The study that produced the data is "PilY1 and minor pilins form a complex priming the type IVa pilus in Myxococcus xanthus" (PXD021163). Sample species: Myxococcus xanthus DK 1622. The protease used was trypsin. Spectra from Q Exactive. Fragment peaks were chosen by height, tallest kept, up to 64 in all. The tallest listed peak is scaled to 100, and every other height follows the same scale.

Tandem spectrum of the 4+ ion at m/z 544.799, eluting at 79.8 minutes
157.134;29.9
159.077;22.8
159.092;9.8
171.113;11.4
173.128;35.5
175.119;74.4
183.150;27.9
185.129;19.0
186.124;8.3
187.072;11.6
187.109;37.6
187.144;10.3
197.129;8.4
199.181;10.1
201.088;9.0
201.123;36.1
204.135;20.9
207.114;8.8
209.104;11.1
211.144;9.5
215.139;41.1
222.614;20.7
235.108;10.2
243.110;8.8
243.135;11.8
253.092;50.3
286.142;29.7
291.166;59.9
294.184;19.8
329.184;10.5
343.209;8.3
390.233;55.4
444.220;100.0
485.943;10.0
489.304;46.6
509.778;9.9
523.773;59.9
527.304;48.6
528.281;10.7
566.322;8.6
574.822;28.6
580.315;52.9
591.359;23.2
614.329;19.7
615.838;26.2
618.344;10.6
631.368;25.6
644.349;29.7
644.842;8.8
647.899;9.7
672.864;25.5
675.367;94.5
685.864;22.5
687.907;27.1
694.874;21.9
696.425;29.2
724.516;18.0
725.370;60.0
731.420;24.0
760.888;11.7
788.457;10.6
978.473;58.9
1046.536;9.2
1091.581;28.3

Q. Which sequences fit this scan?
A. HDGLLRPEQIAGTLGEVVSGK, probability 0.99

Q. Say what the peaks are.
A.
- 204.135: y2
- 291.166: y3
- 390.233: y4
- 489.304: y5
- 618.344: y6
- 675.367: y7
- 788.457: y8
- 253.092: b2
- 1046.536: b9
- 523.773: b9 2+
- 580.315: b10 2+
- 615.838: b11 2+
- 644.349: b12 2+
- 694.874: b13 2+
- 186.124: y2-H2O
- 187.109: y2-NH3
- 329.184: y7-H2O 2+
- 685.864: b13-H2O 2+
- 286.142: internal DGL

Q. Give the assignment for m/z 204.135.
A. m/z 204.135: y2, the last 2 residues (GK), charge 1+.